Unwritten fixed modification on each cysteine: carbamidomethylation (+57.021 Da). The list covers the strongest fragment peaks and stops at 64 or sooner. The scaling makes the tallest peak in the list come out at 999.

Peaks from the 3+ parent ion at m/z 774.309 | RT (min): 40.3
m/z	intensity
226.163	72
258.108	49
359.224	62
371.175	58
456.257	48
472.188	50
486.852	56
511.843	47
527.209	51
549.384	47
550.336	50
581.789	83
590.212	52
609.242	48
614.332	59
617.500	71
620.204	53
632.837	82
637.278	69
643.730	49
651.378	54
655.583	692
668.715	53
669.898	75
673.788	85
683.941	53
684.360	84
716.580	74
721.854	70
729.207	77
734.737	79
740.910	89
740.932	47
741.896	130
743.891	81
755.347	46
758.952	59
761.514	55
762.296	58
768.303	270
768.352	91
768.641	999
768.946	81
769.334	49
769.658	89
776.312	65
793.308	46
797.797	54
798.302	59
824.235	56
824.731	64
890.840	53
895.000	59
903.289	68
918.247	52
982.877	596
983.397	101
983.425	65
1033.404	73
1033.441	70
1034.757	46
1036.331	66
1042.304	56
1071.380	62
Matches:
1. QEVPSWLENMAY(+79.97)EHHY(+79.97)K: highly likely
Modified residues: phosphorylation on Y12 and phosphorylation on Y16; Theoretical neutral mass: 2319.9061 Da; Explained intensity: 36%; Cleavages seen: 7 of 16; Precursor neutral mass: 2319.905 Da; Order not fixed by the main ion series: Q1-E2, P4-S5, L7-A11, E13-H14, H15-K17
Peak labels: b2 258.108, int(PSW) 371.175, y3 527.209, precursor-H2O+++ 768.303, precursor-NH3+++ 768.641, y5 793.308, y11++ 797.797, y11++ iso1 798.302, y12++ 890.840, y14++ 982.877, y6 1036.331

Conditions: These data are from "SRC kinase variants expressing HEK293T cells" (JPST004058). The biological source of the sample is Homo sapiens. Experimental condition: strain: HEK293T; material: cell lysate; extract: TiO2 phosphopeptide enrichment. Enzymatic digestion was performed using trypsin.